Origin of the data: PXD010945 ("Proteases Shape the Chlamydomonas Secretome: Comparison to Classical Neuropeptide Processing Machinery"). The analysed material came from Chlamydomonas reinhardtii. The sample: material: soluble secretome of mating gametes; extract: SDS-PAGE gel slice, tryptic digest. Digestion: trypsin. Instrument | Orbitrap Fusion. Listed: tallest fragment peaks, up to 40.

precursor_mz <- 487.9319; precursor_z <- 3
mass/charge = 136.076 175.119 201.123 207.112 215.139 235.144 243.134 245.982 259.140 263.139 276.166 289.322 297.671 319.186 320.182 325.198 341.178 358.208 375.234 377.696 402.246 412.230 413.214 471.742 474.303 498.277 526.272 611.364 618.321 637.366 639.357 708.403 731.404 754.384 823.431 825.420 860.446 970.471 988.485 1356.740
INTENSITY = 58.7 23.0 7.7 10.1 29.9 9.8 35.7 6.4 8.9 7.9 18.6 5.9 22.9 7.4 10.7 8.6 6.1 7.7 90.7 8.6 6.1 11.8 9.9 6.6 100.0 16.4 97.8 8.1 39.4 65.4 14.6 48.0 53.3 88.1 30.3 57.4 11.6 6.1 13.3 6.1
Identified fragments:
474.303,y4
526.272,b5
375.234,y3
754.384,b7
637.366,y5
136.076,immonium Y
825.420,b8
708.403,y6
823.431,y7
175.119,y1
276.166,y2
498.277,a5
639.357,b6
988.485,b9
412.230,b4
320.182,b6++
413.214,b8++
235.144,internal YV-CO
259.140,y2-NH3
325.198,b3
377.696,b7++
611.364,a6
263.139,internal YV
358.208,y3-NH3
201.123,internal VT
319.186,y5++
970.471,b9-H2O
Matches:
#1 RPASNLDAYVVTR (confident)
Mods: none
Formula: C63H104N20O20
Theoretical neutral mass: 1460.7736 Da
Backbone bonds with an ion: 10 of 12
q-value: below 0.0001
Neutral mass: 1460.774 Da
Residues whose order the peaks leave open: R1-A3